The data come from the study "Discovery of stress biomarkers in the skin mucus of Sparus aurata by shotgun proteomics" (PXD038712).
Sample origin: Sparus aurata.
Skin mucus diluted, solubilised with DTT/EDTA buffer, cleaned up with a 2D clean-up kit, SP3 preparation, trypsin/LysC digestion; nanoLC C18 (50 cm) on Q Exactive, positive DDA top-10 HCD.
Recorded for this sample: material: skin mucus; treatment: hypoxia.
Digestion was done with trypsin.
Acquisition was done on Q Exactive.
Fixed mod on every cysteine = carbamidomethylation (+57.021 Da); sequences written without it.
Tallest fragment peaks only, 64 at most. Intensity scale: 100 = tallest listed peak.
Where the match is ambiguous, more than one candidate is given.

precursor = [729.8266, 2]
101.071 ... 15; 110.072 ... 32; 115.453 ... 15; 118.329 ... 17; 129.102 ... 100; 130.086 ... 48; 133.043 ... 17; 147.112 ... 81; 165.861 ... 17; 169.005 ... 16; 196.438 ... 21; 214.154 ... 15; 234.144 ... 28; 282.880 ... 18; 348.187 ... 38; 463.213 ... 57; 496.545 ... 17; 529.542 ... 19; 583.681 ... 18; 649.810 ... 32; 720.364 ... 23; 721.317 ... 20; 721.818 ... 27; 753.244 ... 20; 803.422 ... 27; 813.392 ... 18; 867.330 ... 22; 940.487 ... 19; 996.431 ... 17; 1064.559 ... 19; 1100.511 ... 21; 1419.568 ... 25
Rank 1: CPTCHNILDNSK
ID confidence: near certain, 99%
Mods: only the fixed ones
Formula: C58H95N19O21S2
Explained intensity: 67%
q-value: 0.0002
Protein match: 5'-nucleotidase (NT5C3B, A0A671XPD1)
Location: 60-71
Organism: Sparus aurata
Measured neutral mass: 1457.639 Da
Order not fixed by the main ion series: P2-T3, N6-L8
Peak labels:
- 147.112: y1
- 234.144: y2
- 348.187: y3
- 463.213: y4
- 803.422: y7
- 940.487: y8
- 1100.511: y9
- 649.810: y11²⁺
- 996.431: b8
- 129.102: y1-H2O
- 130.086: y1-NH3
- 753.244: b6-NH3
- 133.043: a1
- 721.317: precursor-NH3²⁺
- 110.072: Imm-H
- 721.818: precursor-NH3²⁺ isotope